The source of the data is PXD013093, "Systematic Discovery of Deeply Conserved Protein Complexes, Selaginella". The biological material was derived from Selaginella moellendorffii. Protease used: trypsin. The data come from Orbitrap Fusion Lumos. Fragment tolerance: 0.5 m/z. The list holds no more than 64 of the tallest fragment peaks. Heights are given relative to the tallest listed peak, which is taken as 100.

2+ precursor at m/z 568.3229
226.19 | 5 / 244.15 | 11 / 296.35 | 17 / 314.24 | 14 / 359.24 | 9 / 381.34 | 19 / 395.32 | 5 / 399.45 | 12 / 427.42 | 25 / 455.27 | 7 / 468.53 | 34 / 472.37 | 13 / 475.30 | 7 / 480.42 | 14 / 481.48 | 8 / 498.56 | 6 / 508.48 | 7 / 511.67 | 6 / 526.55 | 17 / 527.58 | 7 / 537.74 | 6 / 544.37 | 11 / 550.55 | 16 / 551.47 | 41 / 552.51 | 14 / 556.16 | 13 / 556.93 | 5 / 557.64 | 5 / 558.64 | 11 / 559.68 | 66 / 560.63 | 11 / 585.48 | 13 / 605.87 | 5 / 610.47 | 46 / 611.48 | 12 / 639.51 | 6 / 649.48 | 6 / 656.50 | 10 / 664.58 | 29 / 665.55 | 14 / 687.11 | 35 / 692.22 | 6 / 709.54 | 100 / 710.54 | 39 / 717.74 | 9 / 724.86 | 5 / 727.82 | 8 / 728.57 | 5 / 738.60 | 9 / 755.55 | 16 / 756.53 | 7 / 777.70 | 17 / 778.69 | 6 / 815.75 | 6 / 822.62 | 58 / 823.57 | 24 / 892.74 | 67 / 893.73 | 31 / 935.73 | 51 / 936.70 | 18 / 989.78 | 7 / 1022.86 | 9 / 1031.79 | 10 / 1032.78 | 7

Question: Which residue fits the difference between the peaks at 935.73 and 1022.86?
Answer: A residue mass of 87.03, that of serine (S), matches the observed gap of 87.13.

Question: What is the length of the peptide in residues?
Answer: Residues: 10.

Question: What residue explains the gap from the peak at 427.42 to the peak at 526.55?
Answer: The difference is 99.13, which corresponds to valine (V), residue mass 99.07.

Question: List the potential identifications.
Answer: LSLLVNDAYK, 99%

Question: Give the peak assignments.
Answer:
296.35 b3-18
314.24 b3
381.34 y3
399.45 a4
427.42 b4
468.53 y8^2+
498.56 a5
508.48 b5-18
526.55 b5
527.58 b5 M+1
559.68 p-18^2+
610.47 y5
611.48 y5 M+1
709.54 y6
710.54 y6 M+1
738.60 b7-17
755.55 b7
756.53 b7 M+1
822.62 y7
823.57 y7 M+1
935.73 y8
936.70 y8 M+1
989.78 b9
1022.86 y9

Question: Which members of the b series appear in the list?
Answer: b3, b4, b5, b7 and b9.

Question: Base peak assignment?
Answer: The signal at m/z 709.54 corresponds to y6, namely the last 6 residues (VNDAYK), charge 1+.

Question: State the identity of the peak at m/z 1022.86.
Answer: Ion: y9. m/z: 1022.86. Corresponds to the last 9 residues (SLLVNDAYK), charge 1+.